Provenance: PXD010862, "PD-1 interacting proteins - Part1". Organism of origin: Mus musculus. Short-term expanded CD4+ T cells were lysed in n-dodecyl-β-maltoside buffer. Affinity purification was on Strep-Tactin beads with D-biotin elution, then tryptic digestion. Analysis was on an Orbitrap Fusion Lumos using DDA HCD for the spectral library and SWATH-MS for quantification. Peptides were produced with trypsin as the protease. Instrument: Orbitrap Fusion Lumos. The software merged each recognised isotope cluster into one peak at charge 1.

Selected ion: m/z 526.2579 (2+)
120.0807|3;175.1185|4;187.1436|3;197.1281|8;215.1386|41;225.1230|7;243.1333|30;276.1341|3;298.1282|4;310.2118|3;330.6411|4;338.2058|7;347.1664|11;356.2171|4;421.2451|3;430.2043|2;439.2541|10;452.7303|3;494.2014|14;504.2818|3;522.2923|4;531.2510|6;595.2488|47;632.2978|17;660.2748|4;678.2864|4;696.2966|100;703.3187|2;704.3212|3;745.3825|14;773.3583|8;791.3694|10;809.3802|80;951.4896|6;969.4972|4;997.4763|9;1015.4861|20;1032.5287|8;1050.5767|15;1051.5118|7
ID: ELLTTM(ox)GDR 99%
Calculated monoisotopic mass: 1050.5016 Da | Error: -0.3 ppm | Share of listed intensity explained: 79% | Cleavages seen: 6 of 8 | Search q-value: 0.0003 | Residues the ladder does not order: E1-L2, G7-D8
Explained peaks:
120.0807|3 = unassigned;175.1185|4 = y1+;187.1436|3 = unassigned;197.1281|8 = unassigned;215.1386|41 = a2+;225.1230|7 = b2-H2O+;243.1333|30 = b2+;276.1341|3 = unassigned;298.1282|4 = y5++;310.2118|3 = unassigned;330.6411|4 = unassigned;338.2058|7 = b3-H2O+;347.1664|11 = y3+;356.2171|4 = b3+;421.2451|3 = unassigned;430.2043|2 = y4-CH4SO+;439.2541|10 = b4-H2O+;452.7303|3 = y8-H2O++;494.2014|14 = y4+;504.2818|3 = unassigned;522.2923|4 = unassigned;531.2510|6 = y5-CH4SO+;595.2488|47 = y5+;632.2978|17 = y6-CH4SO+;660.2748|4 = unassigned;678.2864|4 = y6-H2O+;696.2966|100 = y6+;703.3187|2 = unassigned;704.3212|3 = unassigned;745.3825|14 = y7-CH4SO+;773.3583|8 = unassigned;791.3694|10 = y7-H2O+;809.3802|80 = y7+;951.4896|6 = unassigned;969.4972|4 = unassigned;997.4763|9 = unassigned;1015.4861|20 = unassigned;1032.5287|8 = unassigned;1050.5767|15 = unassigned;1051.5118|7 = precursor+